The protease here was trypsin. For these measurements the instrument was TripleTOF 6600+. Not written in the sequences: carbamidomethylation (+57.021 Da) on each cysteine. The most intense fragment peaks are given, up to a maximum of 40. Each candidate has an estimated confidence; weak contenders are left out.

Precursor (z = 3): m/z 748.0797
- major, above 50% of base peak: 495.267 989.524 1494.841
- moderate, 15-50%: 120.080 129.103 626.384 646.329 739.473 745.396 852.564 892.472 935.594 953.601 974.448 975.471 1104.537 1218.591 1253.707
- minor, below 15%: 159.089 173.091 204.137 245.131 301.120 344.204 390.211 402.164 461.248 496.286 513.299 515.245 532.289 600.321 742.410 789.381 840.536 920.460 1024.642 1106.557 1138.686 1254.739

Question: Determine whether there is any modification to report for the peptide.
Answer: No, nothing to report.

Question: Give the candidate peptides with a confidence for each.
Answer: GVDKIIILTANDPFVNAAWGK
Reliability: 0.99

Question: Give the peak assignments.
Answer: 120.080 is imm(F); 129.103 is a2; 159.089 is imm(W); 173.091 is int TA; 204.137 is y2; 245.131 is int PF; 390.211 is y3; 402.164 is int TAND; 461.248 is y4; 495.267 is y9^2; 496.286 is b5-NH3; 513.299 is b5; 532.289 is y5; 626.384 is b6; 646.329 is y6; 739.473 is b7; 742.410 is precursor-NH3^3; 745.396 is y7; 852.564 is b8; 892.472 is y8; 935.594 is b9-H2O; 953.601 is b9; 989.524 is y9; 1024.642 is b10; 1104.537 is y10; 1138.686 is b11; 1218.591 is y11; 1253.707 is b12

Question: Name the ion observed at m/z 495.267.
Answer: The signal at m/z 495.267 corresponds to y9^2, namely the last 9 residues (PFVNAAWGK), charge 2+.

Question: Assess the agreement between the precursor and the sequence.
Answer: The m/z calculates to 748.0792, so the error is +0.7 ppm.

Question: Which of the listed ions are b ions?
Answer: b5, b6, b7, b8, b9, b10, b11 and b12.

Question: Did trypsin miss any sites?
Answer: 1 (after K4).